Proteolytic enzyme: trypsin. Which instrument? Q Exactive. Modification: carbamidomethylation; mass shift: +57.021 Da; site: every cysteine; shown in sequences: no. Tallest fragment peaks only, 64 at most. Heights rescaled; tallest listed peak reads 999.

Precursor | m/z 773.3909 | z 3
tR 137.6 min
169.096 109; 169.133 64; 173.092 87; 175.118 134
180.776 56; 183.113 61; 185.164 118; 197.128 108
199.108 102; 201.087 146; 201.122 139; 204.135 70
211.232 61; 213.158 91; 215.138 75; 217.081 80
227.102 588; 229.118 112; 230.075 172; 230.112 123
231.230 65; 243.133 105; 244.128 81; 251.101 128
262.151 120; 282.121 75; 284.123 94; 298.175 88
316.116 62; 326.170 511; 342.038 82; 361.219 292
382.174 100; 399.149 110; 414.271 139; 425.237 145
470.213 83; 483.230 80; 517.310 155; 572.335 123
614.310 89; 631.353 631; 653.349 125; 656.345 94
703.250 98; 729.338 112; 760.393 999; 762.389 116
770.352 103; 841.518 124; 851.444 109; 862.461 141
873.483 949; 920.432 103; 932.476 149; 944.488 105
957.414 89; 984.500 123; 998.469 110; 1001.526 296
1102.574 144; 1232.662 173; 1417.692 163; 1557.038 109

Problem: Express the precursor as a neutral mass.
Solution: With 1.00728 as the proton mass, (m/z − 1.00728) × 3 = 2317.151 Da.

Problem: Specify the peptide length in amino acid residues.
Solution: It contains 21 residues.

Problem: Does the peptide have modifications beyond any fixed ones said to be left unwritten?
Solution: No, none to report.

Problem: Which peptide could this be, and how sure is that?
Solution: EAYPEVVIDAETQLENGVVSR
Probability: 0.99

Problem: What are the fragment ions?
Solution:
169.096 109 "none"; 169.133 64 "none"; 173.092 87 "a2"; 175.118 134 "y1"
180.776 56 "none"; 183.113 61 "none"; 185.164 118 "int. VI-CO"; 197.128 108 "none"
199.108 102 "int. PE-CO"; 201.087 146 "b2"; 201.122 139 "int. EV-CO"; 204.135 70 "none"
211.232 61 "none"; 213.158 91 "int. VI"; 215.138 75 "int. LE-CO"; 217.081 80 "none"
227.102 588 "int. PE"; 229.118 112 "int. EV"; 230.075 172 "none"; 230.112 123 "int. TQ"
231.230 65 "none"; 243.133 105 "int. LE"; 244.128 81 "none"; 251.101 128 "none"
262.151 120 "y2"; 282.121 75 "none"; 284.123 94 "none"; 298.175 88 "none"
316.116 62 "int. DAE"; 326.170 511 "int. PEV"; 342.038 82 "none"; 361.219 292 "y3"
382.174 100 "none"; 399.149 110 "none"; 414.271 139 "none"; 425.237 145 "int. PEVV"
470.213 83 "none"; 483.230 80 "none"; 517.310 155 "y5"; 572.335 123 "none"
614.310 89 "none"; 631.353 631 "y6"; 653.349 125 "int. PEVVID"; 656.345 94 "none"
703.250 98 "none"; 729.338 112 "none"; 760.393 999 "y7"; 762.389 116 "none"
770.352 103 "none"; 841.518 124 "none"; 851.444 109 "none"; 862.461 141 "none"
873.483 949 "y8"; 920.432 103 "none"; 932.476 149 "none"; 944.488 105 "none"
957.414 89 "none"; 984.500 123 "y9-NH3"; 998.469 110 "b9-H2O"; 1001.526 296 "y9"
1102.574 144 "y10"; 1232.662 173 "none"; 1417.692 163 "y13"; 1557.038 109 "none"